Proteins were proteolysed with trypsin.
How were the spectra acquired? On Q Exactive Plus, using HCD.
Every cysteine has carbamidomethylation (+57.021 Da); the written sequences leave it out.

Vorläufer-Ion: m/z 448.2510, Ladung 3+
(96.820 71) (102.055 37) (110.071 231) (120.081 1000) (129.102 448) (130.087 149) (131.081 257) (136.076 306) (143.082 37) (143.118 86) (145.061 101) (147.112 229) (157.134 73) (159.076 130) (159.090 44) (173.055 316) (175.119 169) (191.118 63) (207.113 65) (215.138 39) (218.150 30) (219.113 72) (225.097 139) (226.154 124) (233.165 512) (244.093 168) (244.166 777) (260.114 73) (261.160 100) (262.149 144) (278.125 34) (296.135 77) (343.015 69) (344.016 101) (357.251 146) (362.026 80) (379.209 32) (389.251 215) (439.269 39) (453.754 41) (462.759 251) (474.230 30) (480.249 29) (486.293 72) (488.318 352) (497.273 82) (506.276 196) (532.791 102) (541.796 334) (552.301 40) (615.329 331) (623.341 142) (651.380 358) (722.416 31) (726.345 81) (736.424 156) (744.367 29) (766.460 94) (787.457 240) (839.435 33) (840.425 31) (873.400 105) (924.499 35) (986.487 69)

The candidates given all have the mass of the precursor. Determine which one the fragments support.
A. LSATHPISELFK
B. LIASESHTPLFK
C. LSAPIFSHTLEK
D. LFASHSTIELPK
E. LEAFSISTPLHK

Chosen: D (LFASHSTIELPK). Compare the matched b and y ions: 4 for A, 3 for B, 2 for C, 12 for D and 2 for E.

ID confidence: high
Peak assignments: 102.055 (immonium E) | 110.071 (immonium H) | 120.081 (immonium F) | 129.102 (y1-H2O) | 130.087 (y1-NH3) | 131.081 (internal AS-CO) | 147.112 (y1) | 159.076 (internal AS) | 191.118 (internal FA-CO) | 215.138 (internal TI) | 219.113 (internal FA) | 225.097 (internal SH) | 226.154 (y2-H2O) | 233.165 (a2) | 244.166 (y2) | 261.160 (b2) | 278.125 (internal ASH-H2O) | 296.135 (internal ASH) | 357.251 (y3) | 453.754 (y8-H2O 2+) | 462.759 (y8 2+) | 486.293 (y4) | 497.273 (y9-H2O 2+) | 506.276 (y9 2+) | 532.791 (y10-H2O 2+) | 541.796 (y10 2+) | 615.329 (y11 2+) | 744.367 (b7) | 787.457 (y7) | 839.435 (b8-H2O) | 986.487 (b9)